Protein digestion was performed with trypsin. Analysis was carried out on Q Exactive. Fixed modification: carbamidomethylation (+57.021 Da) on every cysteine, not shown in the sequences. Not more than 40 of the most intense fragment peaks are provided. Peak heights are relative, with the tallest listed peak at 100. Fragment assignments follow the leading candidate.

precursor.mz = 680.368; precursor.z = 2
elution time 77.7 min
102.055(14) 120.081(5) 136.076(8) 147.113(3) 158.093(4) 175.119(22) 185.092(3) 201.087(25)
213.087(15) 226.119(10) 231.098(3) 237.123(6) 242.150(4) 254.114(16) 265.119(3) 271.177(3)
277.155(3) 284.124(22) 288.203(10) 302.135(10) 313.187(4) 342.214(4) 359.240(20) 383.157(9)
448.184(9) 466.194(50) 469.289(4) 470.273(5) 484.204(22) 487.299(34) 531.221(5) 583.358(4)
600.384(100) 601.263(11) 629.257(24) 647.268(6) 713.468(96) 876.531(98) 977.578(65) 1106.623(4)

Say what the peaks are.
175.119 is y1 | 288.203 is y2 | 359.240 is y3 | 487.299 is y4 | 600.384 is y5 | 713.468 is y6 | 876.531 is y7 | 977.578 is y8 | 1106.623 is y9 | 254.114 is b3 | 383.157 is b4 | 484.204 is b5 | 647.268 is b6 | 158.093 is y1-NH3 | 271.177 is y2-NH3 | 342.214 is y3-NH3 | 469.289 is y4-H2O | 470.273 is y4-NH3 | 583.358 is y5-NH3 | 466.194 is b5-H2O | 629.257 is b6-H2O | 226.119 is a3 | 201.087 is int(AE) | 213.087 is int(ET-H2O) | 231.098 is int(ET) | 237.123 is int(TY-CO) | 242.150 is int(LQ) | 265.119 is int(TY) | 277.155 is int(YI) | 284.124 is int(AET-H2O) | 302.135 is int(AET) | 313.187 is int(LQA) | 102.055 is immonium E | 136.076 is immonium Y

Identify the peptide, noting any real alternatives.
[Gln->pyro-Glu]-QAAETYILQALR
Assignment confidence: 99%

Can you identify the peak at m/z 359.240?
Assignment for m/z 359.240: y3, i.e. the last 3 residues (ALR), charge 1+.

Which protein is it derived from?
Tetratricopeptide repeat protein (FUT82_15070, A0A0B7GWD4, Treponema phagedenis), residues 189 to 200.

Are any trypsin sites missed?
No missed sites.